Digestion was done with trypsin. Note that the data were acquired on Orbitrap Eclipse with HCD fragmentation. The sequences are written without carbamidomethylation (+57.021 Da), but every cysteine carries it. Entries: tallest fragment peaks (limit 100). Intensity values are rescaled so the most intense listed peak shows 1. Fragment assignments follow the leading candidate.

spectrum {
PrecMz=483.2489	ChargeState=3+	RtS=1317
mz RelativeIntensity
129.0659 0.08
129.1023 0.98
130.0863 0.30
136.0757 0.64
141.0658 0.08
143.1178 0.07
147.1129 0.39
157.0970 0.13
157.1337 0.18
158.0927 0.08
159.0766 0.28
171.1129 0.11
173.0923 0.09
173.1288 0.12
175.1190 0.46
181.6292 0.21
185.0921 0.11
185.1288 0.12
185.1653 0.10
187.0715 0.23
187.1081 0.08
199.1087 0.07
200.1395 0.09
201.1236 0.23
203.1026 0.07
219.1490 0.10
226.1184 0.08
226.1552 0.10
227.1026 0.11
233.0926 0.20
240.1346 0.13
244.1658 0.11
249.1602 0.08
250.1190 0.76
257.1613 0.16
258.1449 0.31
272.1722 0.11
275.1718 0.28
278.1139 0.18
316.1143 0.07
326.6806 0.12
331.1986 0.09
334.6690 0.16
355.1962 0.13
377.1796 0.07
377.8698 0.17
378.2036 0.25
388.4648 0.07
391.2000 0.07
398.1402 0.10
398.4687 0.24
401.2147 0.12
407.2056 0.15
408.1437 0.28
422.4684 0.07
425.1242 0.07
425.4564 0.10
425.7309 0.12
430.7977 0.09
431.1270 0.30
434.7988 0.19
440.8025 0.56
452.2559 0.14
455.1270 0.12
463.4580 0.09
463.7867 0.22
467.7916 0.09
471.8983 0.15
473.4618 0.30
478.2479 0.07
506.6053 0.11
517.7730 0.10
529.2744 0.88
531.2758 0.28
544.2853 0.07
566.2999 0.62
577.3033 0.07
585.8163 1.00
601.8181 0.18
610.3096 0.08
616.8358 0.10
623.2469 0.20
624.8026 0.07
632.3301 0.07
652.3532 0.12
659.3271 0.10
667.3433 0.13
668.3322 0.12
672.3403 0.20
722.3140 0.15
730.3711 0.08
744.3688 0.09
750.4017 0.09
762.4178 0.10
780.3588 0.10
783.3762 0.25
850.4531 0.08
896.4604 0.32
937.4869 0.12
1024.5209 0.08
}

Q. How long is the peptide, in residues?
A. The peptide has 13 residues.

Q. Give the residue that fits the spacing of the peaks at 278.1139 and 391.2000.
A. The gap amounts to 113.0861; the matching residue is leucine or isoleucine (L/I) at residue mass 113.0841.

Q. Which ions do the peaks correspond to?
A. 147.1129 (y1+ +K) | 275.1718 (y2+ +Q) | 730.3711 (y7+) | 529.2744 (y10++ +GNR) | 585.8163 (y11++ +L) | 667.3433 (y12++ +Y) | 278.1139 (b2+ +NY) | 391.2000 (b3+ +L) | 129.1023 (y1-H2O+) | 130.0863 (y1-NH3+) | 257.1613 (y2-H2O+) | 258.1449 (y2-NH3+) | 577.3033 (y11-NH3++) | 250.1190 (a2+) | 136.0757 (Y immonium)

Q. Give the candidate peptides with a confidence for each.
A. NYLGNRPVGSDQK
ID confidence: firm

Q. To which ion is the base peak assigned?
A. m/z 585.8163 represents y11++, namely the last 11 residues (LGNRPVGSDQK), charge 2+.

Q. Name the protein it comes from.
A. UHRF1-binding protein 1-like isoform X1 (Uhrf1bp1l, A0A9J7F653), residues 1220 to 1232; the same sequence is also encoded elsewhere (other genes: 3).